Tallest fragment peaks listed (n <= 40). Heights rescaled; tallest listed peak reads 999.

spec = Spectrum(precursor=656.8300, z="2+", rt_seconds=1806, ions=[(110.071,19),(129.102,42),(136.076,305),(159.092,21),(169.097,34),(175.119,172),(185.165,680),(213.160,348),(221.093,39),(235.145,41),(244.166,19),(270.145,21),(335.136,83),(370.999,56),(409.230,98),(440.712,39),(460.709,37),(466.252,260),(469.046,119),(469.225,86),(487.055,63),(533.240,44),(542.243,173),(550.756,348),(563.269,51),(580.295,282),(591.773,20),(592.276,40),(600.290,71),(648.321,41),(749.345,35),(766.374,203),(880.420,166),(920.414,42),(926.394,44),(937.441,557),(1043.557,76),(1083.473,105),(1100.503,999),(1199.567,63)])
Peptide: IVYGNWNGPHR
Estimated confidence: confident
Formula: C60H85N19O15
Monoisotopic mass: 1311.6473 Da
Precursor mass error: -1.4 ppm
Species: Homo sapiens
Neutral mass: 1311.645 Da
Residues whose order the peaks leave open: P9-H10
Fragment ions:
175.119	y1
409.230	y3
466.252	y4
580.295	y5
766.374	y6
880.420	y7
440.712	y7++
937.441	y8
469.225	y8++
1100.503	y9
550.756	y9++
1199.567	y10
600.290	y10++
213.160	b2
563.269	y5-NH3
749.345	y6-NH3
920.414	y8-NH3
460.709	y8-NH3++
1083.473	y9-NH3
542.243	y9-NH3++
591.773	y10-NH3++
185.165	a2
648.321	prec-NH3++
221.093	int YG
335.136	int YGN
110.071	immonium H
136.076	immonium Y
159.092	immonium W

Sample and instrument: Sample source (organism): Homo sapiens. MS2 fragmentation method: HCD.